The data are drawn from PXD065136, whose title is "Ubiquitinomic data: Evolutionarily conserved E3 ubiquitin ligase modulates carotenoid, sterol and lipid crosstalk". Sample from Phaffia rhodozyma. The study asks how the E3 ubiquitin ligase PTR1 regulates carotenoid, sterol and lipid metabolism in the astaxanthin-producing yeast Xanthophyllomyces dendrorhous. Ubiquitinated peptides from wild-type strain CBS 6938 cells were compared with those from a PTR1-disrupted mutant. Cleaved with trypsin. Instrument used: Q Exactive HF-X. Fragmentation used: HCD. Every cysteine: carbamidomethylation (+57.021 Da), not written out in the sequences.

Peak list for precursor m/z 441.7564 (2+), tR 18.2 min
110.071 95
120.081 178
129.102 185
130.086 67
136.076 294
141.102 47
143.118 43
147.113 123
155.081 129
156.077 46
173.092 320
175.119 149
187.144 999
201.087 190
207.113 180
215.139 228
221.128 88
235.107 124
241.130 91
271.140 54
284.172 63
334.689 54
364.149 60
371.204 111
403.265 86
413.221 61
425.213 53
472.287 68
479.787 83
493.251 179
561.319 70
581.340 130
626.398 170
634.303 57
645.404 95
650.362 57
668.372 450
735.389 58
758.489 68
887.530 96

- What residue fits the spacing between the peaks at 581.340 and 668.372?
  With a residue mass of 87.032, serine (S) matches the gap of 87.032.

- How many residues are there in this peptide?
  8 residues long.

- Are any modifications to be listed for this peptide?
  No.

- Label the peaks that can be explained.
  y1+ +K at 147.113, y2+ +H at 284.172, y3+ +S at 371.204, y5+ +PL at 581.340, y6+ +S at 668.372, y6++ at 334.689, b2+ +TI at 215.139, y1-H2O+ at 129.102, y1-NH3+ at 130.086, y6-H2O+ at 650.362, a2+ at 187.144, imm(H) at 110.071

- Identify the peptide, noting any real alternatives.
  TISPLSHK
P(correct): 99%